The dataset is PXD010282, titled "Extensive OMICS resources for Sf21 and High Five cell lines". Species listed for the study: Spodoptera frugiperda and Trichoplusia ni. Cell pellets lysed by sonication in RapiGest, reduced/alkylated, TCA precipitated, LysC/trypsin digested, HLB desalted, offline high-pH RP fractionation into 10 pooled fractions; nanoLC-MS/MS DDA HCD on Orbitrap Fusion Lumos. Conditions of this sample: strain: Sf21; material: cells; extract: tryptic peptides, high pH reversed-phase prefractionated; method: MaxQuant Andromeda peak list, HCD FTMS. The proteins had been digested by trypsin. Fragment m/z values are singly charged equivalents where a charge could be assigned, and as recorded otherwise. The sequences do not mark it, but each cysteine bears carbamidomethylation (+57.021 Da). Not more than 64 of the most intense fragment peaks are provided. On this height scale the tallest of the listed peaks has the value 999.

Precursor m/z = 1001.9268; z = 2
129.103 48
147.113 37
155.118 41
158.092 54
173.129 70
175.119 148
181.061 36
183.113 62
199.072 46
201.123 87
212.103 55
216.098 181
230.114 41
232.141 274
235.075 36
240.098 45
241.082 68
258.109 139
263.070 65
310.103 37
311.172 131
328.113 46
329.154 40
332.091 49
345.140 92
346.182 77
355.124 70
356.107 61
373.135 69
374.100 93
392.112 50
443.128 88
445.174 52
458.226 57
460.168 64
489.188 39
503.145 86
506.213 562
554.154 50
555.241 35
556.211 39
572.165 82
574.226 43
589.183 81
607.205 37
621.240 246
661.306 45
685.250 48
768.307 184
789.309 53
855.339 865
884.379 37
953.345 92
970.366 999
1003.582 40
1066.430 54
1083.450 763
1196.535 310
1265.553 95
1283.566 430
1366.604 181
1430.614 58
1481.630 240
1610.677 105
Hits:
  LSQEDM(+15.99)SLIDSFDCNGR (0.99)
Modified residues: oxidation on M6 | Elemental formula: C80H127N23O33S2 | Precursor error: -0.9 ppm | Explained intensity: 85%
Interpreted peaks: 158.09 is y1-NH3, 173.13 is a2, 175.12 is y1, 183.11 is b2-H2O, 201.12 is b2, 216.10 is internal-SQ, 230.11 is internal-QE-CO, 232.14 is y2, 235.08 is internal-M(+15.99)S, 240.10 is internal-QE-H2O, 258.11 is internal-QE, 263.07 is internal-DM(+15.99), 311.17 is b3-H2O, 329.15 is y3-NH3, 345.14 is internal-SQE, 346.18 is y3, 355.12 is internal-QED-H2O, 373.14 is internal-QED, 374.10 is internal-EDM(+15.99)-H2O, 392.11 is internal-EDM(+15.99), 458.23 is b4, 460.17 is internal-SQED, 489.19 is y4-NH3, 506.21 is y4, 555.24 is b5-H2O, 621.24 is y5, 768.31 is y6, 789.31 is b7-H2O, 855.34 is y7, 953.35 is y8-NH3, 970.37 is y8, 1066.43 is y9-NH3, 1083.45 is y9, 1196.54 is y10, 1265.55 is y11-H2O, 1283.57 is y11, 1366.60 is y12-CH4SO, 1430.61 is y12, 1481.63 is y13-CH4SO, 1610.68 is y14-CH4SO